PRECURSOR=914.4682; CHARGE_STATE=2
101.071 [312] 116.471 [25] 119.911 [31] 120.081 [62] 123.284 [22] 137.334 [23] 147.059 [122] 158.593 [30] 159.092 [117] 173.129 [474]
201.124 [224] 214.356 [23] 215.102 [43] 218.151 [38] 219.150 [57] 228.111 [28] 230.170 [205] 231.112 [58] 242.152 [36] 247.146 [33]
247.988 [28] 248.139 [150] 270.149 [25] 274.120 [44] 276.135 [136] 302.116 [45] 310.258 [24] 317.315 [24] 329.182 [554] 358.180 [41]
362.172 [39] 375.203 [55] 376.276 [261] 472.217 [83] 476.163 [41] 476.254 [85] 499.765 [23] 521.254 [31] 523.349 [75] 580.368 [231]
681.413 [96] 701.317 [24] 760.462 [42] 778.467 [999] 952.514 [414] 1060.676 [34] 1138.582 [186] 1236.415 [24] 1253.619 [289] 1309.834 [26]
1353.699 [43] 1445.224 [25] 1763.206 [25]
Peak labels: 101.071 = immonium Q, 120.081 = immonium F, 159.092 = immonium W, 173.129 = a2+, 201.124 = b2+, 215.102 = int VD, 219.150 = int FV-CO, 230.170 = whole tag, 242.152 = int IQ, 247.146 = int FV, 248.139 = int QF-CO, 274.120 = int DW-CO, 276.135 = int QF, 302.116 = int DW, 329.182 = b3+, 362.172 = int FVD, 375.203 = int QFV, 376.276 = y1+, 476.163 = int DWC[Propionamide], 476.254 = b4+, 523.349 = y2+, 580.368 = y3+, 681.413 = y4+, 760.462 = y5-H2O+, 778.467 = y5+, 952.514 = y6+, 1138.582 = y7+, 1253.619 = y8+
Top hit: SIQFVDWC[Propionamide]PTGFK[TMT6plex] [99%]
Modified residues: propionamide on C8 and a TMT 6/10/11-plex tag on K13 | Molecular formula: C83[13C]4H127N18[15N]O22S | Calculated monoisotopic mass: 1826.9228 Da | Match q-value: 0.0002 | Observed mass: 1826.922 Da | Residues whose order the peaks leave open: S1-I2

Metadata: Taxon: Mus musculus. Sample details: material: brain myelin; mixed conditions: wild type and FA2H knockout at 6, 13 and 17 months. Cleaved with trypsin. Spectra were acquired on LTQ Orbitrap Velos. Where isotope peaks gave a fragment's charge, it was converted to its singly charged m/z.